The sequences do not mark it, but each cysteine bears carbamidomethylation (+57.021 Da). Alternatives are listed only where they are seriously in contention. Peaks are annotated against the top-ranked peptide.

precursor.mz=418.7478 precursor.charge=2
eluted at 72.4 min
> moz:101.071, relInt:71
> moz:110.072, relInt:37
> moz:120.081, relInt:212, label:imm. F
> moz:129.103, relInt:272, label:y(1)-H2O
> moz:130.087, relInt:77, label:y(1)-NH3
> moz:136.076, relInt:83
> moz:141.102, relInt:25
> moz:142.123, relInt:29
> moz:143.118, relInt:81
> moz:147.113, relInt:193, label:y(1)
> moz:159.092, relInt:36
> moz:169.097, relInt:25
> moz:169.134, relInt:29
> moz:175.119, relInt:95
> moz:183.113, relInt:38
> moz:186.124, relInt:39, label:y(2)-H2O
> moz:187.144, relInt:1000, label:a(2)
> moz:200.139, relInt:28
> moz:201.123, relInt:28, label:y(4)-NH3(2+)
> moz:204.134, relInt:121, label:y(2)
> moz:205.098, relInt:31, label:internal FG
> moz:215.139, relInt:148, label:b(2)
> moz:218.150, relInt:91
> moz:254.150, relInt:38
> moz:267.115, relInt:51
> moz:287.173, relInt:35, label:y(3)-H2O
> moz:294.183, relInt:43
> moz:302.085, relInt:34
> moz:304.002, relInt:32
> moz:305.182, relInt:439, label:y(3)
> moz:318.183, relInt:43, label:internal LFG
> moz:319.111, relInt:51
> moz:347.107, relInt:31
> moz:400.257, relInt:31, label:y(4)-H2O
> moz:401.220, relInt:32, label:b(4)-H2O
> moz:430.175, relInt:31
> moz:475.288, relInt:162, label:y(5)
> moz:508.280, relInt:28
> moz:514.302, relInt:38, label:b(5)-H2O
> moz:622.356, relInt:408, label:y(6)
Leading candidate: TLFGITGK, high, 99%
Modifications: none | Error: +0.8 ppm | Explained intensity: 77% | Bonds covered: 5 of 7 | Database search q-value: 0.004 | From protein: HrgA protein (hrgA, A0AAI8MQ74) | Location: 71-78 | Protein's organism: Helicobacter cinaedi | Precursor neutral mass: 835.481 Da | Termini: one end was not made by the enzyme | Order not shown by the fragments: T1-L2, G4-I5

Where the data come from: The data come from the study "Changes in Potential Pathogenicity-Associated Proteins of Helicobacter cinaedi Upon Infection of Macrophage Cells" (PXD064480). Taxon: Helicobacter cinaedi CCUG 18818 = ATCC BAA-847. Proteome of Helicobacter cinaedi strain BAA-847 was profiled under standard culture conditions and after 24 h infection of M1-type macrophages derived from donor blood, to find proteins linked to pathogenicity and foam cell formation. Sample conditions: strain: ATCC BAA-847. The protease here was trypsin. What were the spectra measured on? Q Exactive HF.